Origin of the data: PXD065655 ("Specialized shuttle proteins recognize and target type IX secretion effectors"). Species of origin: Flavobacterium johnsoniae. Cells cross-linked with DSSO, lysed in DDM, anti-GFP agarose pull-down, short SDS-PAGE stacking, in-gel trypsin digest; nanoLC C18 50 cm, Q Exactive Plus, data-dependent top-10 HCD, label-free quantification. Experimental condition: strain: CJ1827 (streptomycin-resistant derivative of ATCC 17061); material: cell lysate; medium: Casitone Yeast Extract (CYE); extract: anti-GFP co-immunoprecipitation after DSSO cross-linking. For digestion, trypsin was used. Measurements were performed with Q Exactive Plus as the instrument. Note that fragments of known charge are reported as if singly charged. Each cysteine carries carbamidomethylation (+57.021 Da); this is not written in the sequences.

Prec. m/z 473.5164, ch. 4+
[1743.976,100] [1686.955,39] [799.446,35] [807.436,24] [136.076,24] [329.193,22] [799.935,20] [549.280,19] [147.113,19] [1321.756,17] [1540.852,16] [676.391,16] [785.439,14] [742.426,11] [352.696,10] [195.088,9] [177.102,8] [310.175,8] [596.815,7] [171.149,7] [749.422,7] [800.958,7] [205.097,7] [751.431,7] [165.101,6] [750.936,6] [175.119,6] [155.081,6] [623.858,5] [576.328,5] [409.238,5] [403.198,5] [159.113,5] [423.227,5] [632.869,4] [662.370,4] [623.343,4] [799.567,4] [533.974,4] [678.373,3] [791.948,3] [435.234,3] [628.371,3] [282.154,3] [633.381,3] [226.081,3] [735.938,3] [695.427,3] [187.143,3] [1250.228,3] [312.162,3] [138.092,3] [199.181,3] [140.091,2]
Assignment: FGSVVRPVLELRDFEK, probability 0.99
Error: +0.1 ppm; Intensity explained: 51%; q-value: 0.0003; Source protein: Periplasmic beta-glucosidase (SAMN05444388_101366, A0A1M5GDM2); Protein's organism: Flavobacterium johnsoniae
Assignments:
147.113: y1
177.102: a2
205.097: b2
423.227: y3
533.974: y13^3+
623.343: y10^2+
742.426: y12-NH3^2+
750.936: y12^2+
751.431: y12^2+ isotope
791.948: y13-NH3^2+
799.446: b14-H2O^2+
799.935: b14-NH3^2+
807.436: y6
1686.955: y14
1743.976: y15